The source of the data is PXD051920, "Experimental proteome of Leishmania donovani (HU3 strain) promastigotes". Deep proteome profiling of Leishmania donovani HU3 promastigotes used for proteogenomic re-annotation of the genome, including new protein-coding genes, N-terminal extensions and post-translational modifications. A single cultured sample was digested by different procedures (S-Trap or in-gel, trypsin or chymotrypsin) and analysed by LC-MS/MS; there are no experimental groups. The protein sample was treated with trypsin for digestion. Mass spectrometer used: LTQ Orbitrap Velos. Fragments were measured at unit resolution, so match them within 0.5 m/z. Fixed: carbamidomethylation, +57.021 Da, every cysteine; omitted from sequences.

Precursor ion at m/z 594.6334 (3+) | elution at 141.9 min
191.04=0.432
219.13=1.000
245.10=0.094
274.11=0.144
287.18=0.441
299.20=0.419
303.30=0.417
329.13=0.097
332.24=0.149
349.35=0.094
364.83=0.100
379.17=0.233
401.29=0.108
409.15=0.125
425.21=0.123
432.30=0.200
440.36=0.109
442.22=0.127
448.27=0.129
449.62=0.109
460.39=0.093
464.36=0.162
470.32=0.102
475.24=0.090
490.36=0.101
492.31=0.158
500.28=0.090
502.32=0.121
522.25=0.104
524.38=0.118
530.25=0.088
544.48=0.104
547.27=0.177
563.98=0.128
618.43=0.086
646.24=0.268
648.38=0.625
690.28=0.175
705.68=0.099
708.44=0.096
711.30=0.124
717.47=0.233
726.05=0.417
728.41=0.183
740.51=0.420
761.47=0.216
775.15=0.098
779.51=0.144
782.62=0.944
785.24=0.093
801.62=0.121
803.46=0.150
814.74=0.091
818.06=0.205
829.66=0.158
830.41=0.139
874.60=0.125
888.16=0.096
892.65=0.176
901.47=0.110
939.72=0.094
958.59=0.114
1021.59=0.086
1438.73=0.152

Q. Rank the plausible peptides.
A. FAICTAEDILTDEKR - 0.99

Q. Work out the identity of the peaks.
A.
m/z 303.30: y2
m/z 432.30: y3
m/z 547.27: y4
m/z 648.38: y5
m/z 761.47: y6
m/z 874.60: y7
m/z 726.05: y12 2+
m/z 782.62: y13 2+
m/z 522.25: y13 3+
m/z 818.06: y14 2+
m/z 219.13: b2
m/z 332.24: b3
m/z 492.31: b4
m/z 1021.59: b9
m/z 618.43: b11 2+
m/z 740.51: b13 2+
m/z 530.25: y4-NH3
m/z 502.32: b9-H2O 2+
m/z 191.04: a2